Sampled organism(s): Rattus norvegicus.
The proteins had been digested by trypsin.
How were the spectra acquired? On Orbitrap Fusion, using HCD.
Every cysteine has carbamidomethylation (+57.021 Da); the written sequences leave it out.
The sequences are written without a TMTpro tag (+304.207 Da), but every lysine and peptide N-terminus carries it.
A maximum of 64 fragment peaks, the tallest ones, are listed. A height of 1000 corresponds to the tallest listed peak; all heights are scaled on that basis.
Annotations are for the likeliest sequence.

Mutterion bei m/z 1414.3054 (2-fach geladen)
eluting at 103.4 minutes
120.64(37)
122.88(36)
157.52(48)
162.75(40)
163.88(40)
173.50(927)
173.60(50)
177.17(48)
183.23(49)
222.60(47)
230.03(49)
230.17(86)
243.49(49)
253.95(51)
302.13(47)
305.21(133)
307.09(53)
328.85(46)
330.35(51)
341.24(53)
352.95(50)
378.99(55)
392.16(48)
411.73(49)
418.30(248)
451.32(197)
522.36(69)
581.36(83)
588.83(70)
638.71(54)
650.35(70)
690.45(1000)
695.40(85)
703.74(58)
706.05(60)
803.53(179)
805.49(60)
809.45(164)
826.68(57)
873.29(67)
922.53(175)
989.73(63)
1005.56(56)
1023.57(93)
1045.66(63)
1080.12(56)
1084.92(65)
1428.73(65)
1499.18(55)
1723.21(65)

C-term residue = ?
Lysine (K).

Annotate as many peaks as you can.
305.21 tag ion, 392.16 int YNN, 418.30 b1, 451.32 y1, 522.36 y2, 581.36 b2, 690.45 y4, 695.40 b3, 803.53 y5, 809.45 b4, 922.53 b5, 1005.56 b6-18, 1023.57 b6, 1045.66 y7, 1428.73 b9

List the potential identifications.
* LYNNITFEELGALLEIPAAK (confidence 0.99)

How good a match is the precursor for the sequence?
With a calculated m/z of 1414.3087, the error comes to -2.3 ppm.

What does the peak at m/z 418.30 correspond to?
m/z 418.30 is b1: the first residue (L), charge 1+.